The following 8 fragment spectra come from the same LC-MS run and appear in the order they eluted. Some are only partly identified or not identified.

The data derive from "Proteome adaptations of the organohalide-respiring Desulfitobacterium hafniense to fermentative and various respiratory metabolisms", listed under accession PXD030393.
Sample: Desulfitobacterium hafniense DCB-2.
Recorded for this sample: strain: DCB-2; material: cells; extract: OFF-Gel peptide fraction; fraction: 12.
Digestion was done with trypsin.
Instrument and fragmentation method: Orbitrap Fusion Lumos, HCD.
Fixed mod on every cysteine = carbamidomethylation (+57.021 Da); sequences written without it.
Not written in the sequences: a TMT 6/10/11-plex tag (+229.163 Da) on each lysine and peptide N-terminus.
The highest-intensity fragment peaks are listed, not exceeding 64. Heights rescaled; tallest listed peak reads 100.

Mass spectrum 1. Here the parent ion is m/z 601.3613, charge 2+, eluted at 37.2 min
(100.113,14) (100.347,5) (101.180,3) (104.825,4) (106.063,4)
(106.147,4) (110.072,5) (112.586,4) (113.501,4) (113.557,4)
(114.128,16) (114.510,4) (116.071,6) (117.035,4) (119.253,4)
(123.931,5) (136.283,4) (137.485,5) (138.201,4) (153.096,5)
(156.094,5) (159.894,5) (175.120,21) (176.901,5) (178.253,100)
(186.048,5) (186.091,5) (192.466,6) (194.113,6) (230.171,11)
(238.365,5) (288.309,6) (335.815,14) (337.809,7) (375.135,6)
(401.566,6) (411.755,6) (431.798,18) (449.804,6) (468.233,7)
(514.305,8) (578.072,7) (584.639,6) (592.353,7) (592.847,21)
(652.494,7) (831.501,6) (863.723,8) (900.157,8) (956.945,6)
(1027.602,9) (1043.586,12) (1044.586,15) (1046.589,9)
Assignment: not identified

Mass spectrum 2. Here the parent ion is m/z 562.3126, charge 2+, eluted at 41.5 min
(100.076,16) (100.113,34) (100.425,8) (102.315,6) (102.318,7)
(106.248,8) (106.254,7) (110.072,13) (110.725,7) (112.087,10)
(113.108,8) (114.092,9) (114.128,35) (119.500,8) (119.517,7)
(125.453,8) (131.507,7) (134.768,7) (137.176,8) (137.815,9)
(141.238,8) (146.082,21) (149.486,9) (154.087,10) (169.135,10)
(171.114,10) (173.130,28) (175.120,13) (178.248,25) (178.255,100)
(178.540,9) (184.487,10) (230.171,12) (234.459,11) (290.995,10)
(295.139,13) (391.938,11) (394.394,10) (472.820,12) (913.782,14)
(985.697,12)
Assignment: no reliable match

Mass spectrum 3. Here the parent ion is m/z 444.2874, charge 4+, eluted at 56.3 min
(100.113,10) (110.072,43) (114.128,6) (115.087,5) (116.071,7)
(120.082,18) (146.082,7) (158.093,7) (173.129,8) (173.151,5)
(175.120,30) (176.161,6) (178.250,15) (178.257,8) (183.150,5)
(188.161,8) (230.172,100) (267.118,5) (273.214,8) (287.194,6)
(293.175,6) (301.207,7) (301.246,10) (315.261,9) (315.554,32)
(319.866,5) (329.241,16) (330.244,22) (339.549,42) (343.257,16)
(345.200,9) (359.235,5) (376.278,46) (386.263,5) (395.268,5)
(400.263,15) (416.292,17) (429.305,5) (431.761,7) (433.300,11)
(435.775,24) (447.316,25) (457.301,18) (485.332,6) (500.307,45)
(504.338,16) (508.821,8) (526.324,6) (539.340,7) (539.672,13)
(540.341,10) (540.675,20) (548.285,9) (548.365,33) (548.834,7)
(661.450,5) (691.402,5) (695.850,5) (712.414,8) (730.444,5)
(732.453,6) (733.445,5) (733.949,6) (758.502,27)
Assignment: SKARDPITAK
Confidence in the match: very likely
Fragment ions:
m/z 230.172: intact tag
m/z 301.207: b4+++
m/z 339.549: b5+++
m/z 376.278: y1
m/z 429.305: y2-H2O
m/z 447.316: y2
m/z 500.307: b5-NH3++
m/z 508.821: b5++
m/z 548.365: y3
m/z 548.834: b6-NH3++
m/z 661.450: y4
m/z 758.502: y5

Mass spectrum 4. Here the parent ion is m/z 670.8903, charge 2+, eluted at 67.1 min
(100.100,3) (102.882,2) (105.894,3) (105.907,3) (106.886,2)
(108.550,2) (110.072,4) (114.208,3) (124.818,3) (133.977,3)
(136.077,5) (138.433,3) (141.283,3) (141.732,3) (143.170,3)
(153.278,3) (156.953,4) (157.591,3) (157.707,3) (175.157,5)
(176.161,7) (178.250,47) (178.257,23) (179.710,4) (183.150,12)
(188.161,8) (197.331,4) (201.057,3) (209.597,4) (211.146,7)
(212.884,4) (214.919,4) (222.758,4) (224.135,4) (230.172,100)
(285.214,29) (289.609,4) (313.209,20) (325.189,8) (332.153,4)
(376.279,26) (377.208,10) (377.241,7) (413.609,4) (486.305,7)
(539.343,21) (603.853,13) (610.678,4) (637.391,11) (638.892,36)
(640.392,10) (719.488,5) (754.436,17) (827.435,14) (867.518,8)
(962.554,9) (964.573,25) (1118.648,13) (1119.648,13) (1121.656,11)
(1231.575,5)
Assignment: M(+15.99)PLNTYK
Confidence in the match: very likely
Fragment ions:
m/z 136.077: imm Y
m/z 230.172: intact tag
m/z 376.279: y1
m/z 377.208: b1
m/z 539.343: y2
m/z 637.391: b4-CH4SO
m/z 638.892: p-CH4SO++
m/z 640.392: y3
m/z 754.436: y4
m/z 867.518: y5
m/z 964.573: y6

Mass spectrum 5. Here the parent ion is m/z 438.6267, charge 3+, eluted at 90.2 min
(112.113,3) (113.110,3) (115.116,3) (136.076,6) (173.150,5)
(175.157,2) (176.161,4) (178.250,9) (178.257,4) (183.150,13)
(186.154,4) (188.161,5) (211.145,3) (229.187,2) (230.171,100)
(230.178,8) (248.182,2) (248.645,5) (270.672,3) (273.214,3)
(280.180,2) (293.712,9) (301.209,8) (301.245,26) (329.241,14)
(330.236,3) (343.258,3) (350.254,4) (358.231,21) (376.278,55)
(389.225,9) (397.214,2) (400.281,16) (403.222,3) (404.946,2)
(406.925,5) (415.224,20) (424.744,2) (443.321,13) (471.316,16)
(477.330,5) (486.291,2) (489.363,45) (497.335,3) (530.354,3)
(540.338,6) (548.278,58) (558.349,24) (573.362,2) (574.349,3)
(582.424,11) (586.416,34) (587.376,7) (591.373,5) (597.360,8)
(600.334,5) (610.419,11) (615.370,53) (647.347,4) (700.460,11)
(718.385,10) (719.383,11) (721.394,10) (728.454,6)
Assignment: AGISGLPLK
Confidence in the match: near certain
Fragment ions:
m/z 183.150: internal LP-CO
m/z 211.145: internal LP
m/z 230.171: intact tag
m/z 273.214: a1
m/z 293.712: y3++
m/z 301.209: b1
m/z 330.236: a2
m/z 350.254: y4++
m/z 358.231: b2
m/z 376.278: y1
m/z 443.321: a3
m/z 471.316: b3
m/z 489.363: y2
m/z 530.354: a4
m/z 540.338: b4-H2O
m/z 558.349: b4
m/z 586.416: y3
m/z 587.376: a5
m/z 597.360: b5-H2O
m/z 615.370: b5
m/z 700.460: a6
m/z 728.454: b6

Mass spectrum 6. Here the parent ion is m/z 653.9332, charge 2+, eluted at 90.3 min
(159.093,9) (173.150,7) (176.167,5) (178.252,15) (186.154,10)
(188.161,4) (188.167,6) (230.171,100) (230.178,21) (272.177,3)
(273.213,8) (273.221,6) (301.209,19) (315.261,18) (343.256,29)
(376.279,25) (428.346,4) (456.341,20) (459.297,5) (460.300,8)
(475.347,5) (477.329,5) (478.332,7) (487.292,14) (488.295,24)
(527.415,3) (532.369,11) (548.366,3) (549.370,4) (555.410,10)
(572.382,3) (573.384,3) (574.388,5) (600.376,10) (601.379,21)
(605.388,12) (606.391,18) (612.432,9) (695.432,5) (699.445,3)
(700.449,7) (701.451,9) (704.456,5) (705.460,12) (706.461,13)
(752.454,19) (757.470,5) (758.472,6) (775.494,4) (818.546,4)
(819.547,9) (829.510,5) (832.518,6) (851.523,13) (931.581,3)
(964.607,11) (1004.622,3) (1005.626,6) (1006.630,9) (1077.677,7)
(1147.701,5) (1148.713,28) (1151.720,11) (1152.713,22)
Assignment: LFLATGVK
Confidence in the match: toss-up
Other contenders: LLFATGVK (long shot)
Fragment ions (first sequence):
m/z 230.171: intact tag
m/z 315.261: a1
m/z 343.256: b1
m/z 376.279: y1
m/z 475.347: y2
m/z 532.369: y3
m/z 704.456: y5
m/z 775.494: b5
m/z 832.518: b6
m/z 931.581: b7
m/z 964.607: y7

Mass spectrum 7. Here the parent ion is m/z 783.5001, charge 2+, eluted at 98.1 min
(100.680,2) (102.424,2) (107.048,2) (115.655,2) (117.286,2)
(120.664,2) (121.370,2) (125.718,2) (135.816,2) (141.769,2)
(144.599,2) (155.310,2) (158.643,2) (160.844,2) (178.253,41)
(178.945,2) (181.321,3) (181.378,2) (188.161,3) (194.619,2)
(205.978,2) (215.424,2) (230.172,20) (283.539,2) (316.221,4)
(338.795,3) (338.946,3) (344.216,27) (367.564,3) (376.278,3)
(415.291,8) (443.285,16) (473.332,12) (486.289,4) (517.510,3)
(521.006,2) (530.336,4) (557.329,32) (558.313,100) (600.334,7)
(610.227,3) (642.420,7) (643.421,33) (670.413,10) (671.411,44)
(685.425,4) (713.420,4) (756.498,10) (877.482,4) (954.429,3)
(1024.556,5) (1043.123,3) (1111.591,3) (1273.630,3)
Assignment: not identified

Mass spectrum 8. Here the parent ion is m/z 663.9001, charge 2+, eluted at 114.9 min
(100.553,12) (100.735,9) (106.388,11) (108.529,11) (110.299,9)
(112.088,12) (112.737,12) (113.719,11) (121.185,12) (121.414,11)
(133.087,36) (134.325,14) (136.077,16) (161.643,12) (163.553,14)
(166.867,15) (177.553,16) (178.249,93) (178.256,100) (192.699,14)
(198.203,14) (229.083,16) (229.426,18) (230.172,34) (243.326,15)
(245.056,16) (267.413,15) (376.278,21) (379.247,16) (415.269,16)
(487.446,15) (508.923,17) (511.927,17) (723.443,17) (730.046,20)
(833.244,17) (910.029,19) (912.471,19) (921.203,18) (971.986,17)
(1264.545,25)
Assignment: no peptide assigned